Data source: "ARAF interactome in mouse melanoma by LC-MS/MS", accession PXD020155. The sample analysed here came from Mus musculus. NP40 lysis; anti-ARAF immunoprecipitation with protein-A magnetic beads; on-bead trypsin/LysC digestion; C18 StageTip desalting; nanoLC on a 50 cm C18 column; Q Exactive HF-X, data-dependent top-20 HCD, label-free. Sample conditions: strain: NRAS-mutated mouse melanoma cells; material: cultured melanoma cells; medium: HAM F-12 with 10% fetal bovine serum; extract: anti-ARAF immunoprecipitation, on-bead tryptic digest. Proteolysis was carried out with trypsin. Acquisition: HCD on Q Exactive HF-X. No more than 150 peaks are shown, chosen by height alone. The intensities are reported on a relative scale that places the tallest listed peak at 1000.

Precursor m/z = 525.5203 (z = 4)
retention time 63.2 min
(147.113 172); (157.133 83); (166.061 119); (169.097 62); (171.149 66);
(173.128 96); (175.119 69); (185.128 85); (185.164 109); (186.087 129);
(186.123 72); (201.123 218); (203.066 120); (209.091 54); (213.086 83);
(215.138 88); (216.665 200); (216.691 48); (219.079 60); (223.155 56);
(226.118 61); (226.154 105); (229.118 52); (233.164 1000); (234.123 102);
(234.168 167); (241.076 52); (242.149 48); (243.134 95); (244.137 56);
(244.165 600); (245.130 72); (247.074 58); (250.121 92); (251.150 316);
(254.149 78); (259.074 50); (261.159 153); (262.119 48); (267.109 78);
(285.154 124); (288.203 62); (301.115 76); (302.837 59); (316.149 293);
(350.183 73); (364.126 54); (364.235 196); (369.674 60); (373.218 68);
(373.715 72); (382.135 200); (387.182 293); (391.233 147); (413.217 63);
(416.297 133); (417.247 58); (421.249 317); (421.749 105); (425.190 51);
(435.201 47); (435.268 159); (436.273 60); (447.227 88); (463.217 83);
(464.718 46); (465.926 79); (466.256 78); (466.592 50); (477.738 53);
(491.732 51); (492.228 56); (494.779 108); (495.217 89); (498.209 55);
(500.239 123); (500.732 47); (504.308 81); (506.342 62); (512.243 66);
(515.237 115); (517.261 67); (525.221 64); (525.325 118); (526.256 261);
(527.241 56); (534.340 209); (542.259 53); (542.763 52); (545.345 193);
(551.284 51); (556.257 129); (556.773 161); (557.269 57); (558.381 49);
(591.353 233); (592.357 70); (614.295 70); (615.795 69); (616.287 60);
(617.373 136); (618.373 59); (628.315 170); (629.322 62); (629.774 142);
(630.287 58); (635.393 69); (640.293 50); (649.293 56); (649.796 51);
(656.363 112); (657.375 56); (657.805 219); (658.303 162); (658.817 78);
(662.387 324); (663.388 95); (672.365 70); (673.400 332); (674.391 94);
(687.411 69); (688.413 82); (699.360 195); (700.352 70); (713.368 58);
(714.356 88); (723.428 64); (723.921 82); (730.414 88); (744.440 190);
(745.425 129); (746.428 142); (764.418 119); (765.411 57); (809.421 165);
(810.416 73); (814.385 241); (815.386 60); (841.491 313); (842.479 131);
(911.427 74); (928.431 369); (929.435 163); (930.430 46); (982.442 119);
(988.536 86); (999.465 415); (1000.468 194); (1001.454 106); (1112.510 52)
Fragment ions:
ion	m/z
y1	147.11
y3	416.30
y4	545.35
y5	673.40
y6	744.44
y7	841.49
y7++	421.25
y8++	494.78
b2	267.11
b3	382.14
b4	495.22
b6++	369.67
b7++	435.20
b8++	491.73
b9++	556.26
y5-NH3	656.36
y11-H2O++	672.37
b3-H2O	364.13
y7++ iso1	421.75
Putative peptide: HEDLKDMLEFPAQELRK - very high
Calculated mass: 2098.0517 Da | Bonds covered: 13 of 16 | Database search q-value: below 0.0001 | Protein match: Transcription elongation factor SPT5 (Supt5h, O55201) | Position in protein: 452-468 | Species: Mus musculus | Precursor neutral mass: 2098.052 Da | Residues the ladder does not order: H1-E2, K5-D6, L15-R16